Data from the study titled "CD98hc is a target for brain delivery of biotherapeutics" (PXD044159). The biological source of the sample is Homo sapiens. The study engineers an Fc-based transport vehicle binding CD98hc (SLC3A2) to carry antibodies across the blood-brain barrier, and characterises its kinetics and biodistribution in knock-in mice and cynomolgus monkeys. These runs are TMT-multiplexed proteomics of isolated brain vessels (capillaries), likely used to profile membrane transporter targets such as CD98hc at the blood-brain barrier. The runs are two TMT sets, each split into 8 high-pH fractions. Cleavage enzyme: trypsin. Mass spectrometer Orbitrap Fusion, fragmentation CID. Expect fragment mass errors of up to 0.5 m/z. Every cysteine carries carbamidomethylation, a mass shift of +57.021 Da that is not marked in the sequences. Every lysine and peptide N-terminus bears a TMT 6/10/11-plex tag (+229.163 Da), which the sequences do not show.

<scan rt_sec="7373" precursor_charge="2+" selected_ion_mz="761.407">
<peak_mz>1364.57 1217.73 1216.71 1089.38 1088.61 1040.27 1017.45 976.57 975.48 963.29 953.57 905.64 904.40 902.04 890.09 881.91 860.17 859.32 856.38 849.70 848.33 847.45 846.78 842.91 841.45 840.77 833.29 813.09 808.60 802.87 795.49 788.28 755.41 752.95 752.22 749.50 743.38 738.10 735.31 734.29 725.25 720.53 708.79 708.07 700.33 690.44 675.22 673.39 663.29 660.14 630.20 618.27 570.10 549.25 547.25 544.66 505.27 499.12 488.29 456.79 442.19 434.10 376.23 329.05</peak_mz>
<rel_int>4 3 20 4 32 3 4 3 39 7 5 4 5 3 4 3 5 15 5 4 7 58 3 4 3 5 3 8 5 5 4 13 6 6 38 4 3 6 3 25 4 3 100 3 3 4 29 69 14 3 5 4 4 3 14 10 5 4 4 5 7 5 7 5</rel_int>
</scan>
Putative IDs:
1. FQSAAIGALQEAS 0.99
PTMs: only the fixed ones
Formula: C64[13C]4H109N16[15N]O22
Bond coverage: 8 of 12
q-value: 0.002
Precursor neutral mass: 1520.799 Da
Ions assigned: 434.10 (y4), 547.25 (y5), 618.27 (y6), 675.22 (y7), 788.28 (y8), 859.32 (y9), 1017.45 (y11), 505.27 (b2), 663.29 (b4), 734.29 (b5), 847.45 (b6), 904.40 (b7), 975.48 (b8), 1088.61 (b9), 1216.71 (b10), 841.45 (y9-18), 488.29 (b2-17), 752.22 (precursor-18^2), 735.31 (b5 isotope), 848.33 (b6 isotope), 860.17 (y9 isotope), 976.57 (b8 isotope), 1217.73 (b10 isotope)